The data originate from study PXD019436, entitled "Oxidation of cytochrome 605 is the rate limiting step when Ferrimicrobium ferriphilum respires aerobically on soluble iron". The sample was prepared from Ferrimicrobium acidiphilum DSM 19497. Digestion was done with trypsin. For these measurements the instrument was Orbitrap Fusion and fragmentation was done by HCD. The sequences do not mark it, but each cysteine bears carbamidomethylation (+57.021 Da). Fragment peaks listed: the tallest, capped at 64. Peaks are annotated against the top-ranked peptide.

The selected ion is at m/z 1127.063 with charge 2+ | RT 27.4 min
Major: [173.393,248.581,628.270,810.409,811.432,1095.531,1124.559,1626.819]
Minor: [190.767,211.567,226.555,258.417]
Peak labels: y7 810.409, y11 1124.559
Best hit: GQILTANGQVM[Oxidation]AGSVPSTSQYK
Assignment confidence: 0.60